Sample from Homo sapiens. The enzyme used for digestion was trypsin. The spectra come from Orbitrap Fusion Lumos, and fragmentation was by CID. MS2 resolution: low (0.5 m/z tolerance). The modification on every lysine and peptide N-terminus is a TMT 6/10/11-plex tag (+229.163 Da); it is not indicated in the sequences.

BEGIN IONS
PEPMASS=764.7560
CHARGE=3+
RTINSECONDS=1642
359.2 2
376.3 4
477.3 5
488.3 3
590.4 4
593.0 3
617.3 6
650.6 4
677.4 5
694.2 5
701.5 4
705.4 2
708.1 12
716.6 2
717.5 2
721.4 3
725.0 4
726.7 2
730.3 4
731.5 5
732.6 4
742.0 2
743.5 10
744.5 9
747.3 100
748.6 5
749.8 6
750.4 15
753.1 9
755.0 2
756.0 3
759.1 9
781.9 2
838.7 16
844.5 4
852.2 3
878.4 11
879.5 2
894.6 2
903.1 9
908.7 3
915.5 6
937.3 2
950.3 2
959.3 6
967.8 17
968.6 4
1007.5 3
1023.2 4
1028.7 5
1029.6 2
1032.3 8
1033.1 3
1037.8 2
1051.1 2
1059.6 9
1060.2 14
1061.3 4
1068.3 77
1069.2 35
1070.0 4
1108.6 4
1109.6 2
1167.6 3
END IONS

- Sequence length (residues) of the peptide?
  A total of 16 residues.

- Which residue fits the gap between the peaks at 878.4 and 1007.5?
  gap=129.1; residue=glutamate (E); residue mass=129.0

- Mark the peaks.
  376.3: y1
477.3: y2
590.4: y3
677.4: y4
878.4: y6
1007.5: y7
1108.6: y8
725.0: y11^2
838.7: y13^2
903.1: y14^2
967.8: y15^2
488.3: b2
617.3: b3
730.3: b4
844.5: b5
915.5: b6
1028.7: b7
593.0: b8^2
708.1: b10^2
1167.6: b8-NH3
759.1: precursor-H2O^3
879.5: y6+i
1029.6: b7+i
1109.6: y8+i

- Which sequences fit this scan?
  EEELNAIRTENSSLTK (prob. 99%)

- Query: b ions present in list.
  b2, b3, b4, b5, b6, b7, b8 and b10.

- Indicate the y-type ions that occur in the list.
  y1, y2, y3, y4, y6, y7, y8, y11, y13, y14 and y15.

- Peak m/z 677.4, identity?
  mz=677.4; ion=y4; description=the last 4 residues (SLTK), charge 1+

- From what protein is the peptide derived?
  Kinectin (KTN1, Q86UP2), residues 762 to 777.